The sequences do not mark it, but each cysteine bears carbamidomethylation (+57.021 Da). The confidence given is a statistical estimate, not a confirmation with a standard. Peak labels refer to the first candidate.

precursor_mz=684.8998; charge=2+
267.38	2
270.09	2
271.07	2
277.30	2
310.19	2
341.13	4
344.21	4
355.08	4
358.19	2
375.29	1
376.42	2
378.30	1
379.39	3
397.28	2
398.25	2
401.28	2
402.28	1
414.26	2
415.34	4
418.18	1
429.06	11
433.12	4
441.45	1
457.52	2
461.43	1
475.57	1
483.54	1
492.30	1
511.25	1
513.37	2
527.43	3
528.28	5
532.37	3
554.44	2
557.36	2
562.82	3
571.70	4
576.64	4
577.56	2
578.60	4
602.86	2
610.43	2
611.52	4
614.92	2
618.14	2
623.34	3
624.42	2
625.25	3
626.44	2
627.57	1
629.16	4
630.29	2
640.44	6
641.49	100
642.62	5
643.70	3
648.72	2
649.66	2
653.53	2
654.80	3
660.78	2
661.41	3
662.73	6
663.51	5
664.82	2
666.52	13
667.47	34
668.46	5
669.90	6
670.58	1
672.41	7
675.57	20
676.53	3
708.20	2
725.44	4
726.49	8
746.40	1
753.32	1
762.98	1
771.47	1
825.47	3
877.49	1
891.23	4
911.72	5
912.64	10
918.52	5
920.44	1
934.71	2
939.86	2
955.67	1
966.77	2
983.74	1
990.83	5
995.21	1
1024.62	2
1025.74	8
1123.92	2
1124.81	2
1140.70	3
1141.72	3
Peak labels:
| m/z | ion |
|---|---|
| 379.39 | y3 |
| 726.49 | y6 |
| 912.64 | y8 |
| 1025.74 | y9 |
| 513.37 | y9 2+ |
| 1124.81 | y10 |
| 344.21 | b3 |
Proposed peptides: {"FPVISVPHLPEK[+6.0201]": "99%"}
PTMs: a heavy SILAC label on K12; Elemental formula: C60[13C]6H103N15O16; Calculated monoisotopic mass: 1367.7909 Da; Error: -4.2 ppm; Intensity explained: 8%; Cleavages seen: 5 of 11; Protein match: Sorting nexin-18 (Snx18, Q91ZR2); Residues: 317-328

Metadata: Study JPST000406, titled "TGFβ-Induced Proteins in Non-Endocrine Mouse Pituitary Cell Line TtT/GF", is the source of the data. Taxonomy: Mus musculus. Conditions of this sample: strain: TtT/GF; material: cultured cells; silac mix: vehicle (light) and TGFβ (heavy); fraction: fraction 15. Proteins were cut into peptides with trypsin. Analysis was carried out on LTQ Orbitrap. Fragments were measured at unit resolution, so match them within 0.5 m/z.